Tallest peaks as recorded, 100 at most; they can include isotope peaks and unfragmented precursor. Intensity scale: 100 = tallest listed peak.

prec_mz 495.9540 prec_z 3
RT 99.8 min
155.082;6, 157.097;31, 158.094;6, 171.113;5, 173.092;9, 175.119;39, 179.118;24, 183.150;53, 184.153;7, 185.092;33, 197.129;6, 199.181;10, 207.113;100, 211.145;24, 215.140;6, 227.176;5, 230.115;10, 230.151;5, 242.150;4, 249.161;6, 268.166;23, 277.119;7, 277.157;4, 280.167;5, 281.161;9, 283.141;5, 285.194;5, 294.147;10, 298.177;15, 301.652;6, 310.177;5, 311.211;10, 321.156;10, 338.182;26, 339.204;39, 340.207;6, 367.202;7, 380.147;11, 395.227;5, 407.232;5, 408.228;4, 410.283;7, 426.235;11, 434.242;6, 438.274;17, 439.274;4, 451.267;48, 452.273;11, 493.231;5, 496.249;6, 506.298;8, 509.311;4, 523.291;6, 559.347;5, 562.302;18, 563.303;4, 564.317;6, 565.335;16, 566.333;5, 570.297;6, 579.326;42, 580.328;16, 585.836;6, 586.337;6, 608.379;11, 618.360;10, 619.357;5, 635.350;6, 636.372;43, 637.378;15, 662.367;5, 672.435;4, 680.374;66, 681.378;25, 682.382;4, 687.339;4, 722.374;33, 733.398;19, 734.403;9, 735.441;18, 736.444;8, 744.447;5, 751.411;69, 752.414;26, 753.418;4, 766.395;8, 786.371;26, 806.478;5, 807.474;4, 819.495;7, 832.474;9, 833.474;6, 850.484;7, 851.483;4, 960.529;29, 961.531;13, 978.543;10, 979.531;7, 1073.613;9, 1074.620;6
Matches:
1. SPIPLGAVATQLYR: 99%
Modifications: none
Elemental formula: C68H112N18O19
Calculated mass: 1484.8351 Da
Precursor error: +3.4 ppm
Matched intensity: 72%
Cleavages seen: 12 of 13
Organism: Bombyx mori
Residues the ladder does not order: S1-P2
Annotation:
- y1+, 175.119
- y2+, 338.182
- y3+, 451.267
- y4+, 579.326
- y5+, 680.374
- y6+, 751.411
- y7+, 850.484
- y9+, 978.543
- b2+, 185.092
- b3+, 298.177
- b4+, 395.227
- b6+, 565.335
- b7+, 636.372
- b8+, 735.441
- b9+, 806.478
- y1-NH3+, 158.094
- y2-NH3+, 321.156
- y3-NH3+, 434.242
- y4-NH3+, 562.302
- y5-H2O+, 662.367
- y6-H2O+, 733.398
- y6-H2O++, 367.202
- y7-H2O+, 832.474
- y9-H2O+, 960.529
- y10-H2O+, 1073.613
- y11-H2O++, 585.836
- b3-H2O+, 280.167
- b7-H2O+, 618.360
- a2+, 157.097
- a7+, 608.379
- int. AT-H2O, 155.082
- int. LG, 171.113
- int. AT, 173.092
- int. PI-CO, 183.150
- int. PI, 211.145
- int. TQ, 230.115
- int. QL, 242.150
- int. LY-CO, 249.161
- int. PLG, 268.166
- int. LY, 277.157
- int. PLGA, 339.204
- int. PLGAV, 438.274
- int. PLGAVA, 509.311
- int. PI-CO iso1, 184.153
- int. PLGA iso1, 340.207
- int. PLGAV iso1, 439.274
- y3+ iso1, 452.273
- y4-NH3+ iso1, 563.303
- b6+ iso1, 566.333
- y4+ iso1, 580.328
- y11-H2O++ iso1, 586.337
- b7+ iso1, 637.378
- y5+ iso1, 681.378
- y5+ iso2, 682.382
- y6-H2O+ iso1, 734.403
- b8+ iso1, 736.444
- y6+ iso1, 752.414
- y6+ iso2, 753.418
- b9+ iso1, 807.474
- y7-H2O+ iso1, 833.474
- y7+ iso1, 851.483
- y9-H2O+ iso1, 961.531
- y10-H2O+ iso1, 1074.620

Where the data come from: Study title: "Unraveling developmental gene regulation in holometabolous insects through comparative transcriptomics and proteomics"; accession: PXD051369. Source organism: Bombyx mori. Sample details: material: whole animal; time: pupa, day 3 post-pupation; stage: pupa. Cleavage enzyme: trypsin. Which instrument and fragmentation? Orbitrap Exploris 480 and HCD.